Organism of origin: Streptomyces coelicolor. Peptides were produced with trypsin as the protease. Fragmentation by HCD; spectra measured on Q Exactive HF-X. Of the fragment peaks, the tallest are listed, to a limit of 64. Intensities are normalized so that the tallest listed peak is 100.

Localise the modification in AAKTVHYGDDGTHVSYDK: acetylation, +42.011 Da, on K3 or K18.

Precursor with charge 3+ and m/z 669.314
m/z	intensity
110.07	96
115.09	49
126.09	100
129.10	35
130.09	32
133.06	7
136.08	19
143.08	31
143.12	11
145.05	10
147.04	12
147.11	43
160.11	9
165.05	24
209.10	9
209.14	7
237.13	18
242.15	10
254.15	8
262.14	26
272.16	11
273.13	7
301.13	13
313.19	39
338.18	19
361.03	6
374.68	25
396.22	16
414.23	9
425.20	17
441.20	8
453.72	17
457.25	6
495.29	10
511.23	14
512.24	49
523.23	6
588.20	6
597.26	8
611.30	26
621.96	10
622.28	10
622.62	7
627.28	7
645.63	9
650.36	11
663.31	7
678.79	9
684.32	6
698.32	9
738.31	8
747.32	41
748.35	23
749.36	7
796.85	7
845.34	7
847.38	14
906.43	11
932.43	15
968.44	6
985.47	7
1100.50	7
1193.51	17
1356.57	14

AAK(ac)TVHYGDDGTHVSYDK, modified at K3. y1 at 147.11, y4 at 512.24 and y13++ at 747.32: consistent with K3, not with K18.

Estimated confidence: secure, 99%
Ion assignments: 147.11: y1, 262.14: y2, 425.20: y3, 512.24: y4, 611.30: y5, 374.68: y6++, 906.43: y8, 453.72: y8++, 511.23: y9++, 1193.51: y11, 597.26: y11++, 1356.57: y12, 678.79: y12++, 747.32: y13++, 796.85: y14++, 847.38: y15++, 932.43: y16++, 621.96: y16+++, 645.63: y17+++, 143.08: b2, 313.19: b3, 414.23: b4, 650.36: b6, 985.47: b9, 1100.50: b10, 698.32: b13++, 129.10: y1-H2O, 130.09: y1-NH3, 738.31: y13-H2O++, 396.22: b4-H2O, 495.29: b5-H2O, 968.44: b9-NH3, 115.09: a2, 663.31: prec-H2O+++, 209.14: internal VH-CO, 237.13: internal VH, 242.15: internal AK(ac), 254.15: internal K(ac)T-H2O, 272.16: internal K(ac)T, 273.13: internal HY-CO, 301.13: internal HY, 338.18: internal TVH, 110.07: imm. H, 126.09: imm. K(ac)-NH3, 136.08: imm. Y, 143.12: imm. K(ac)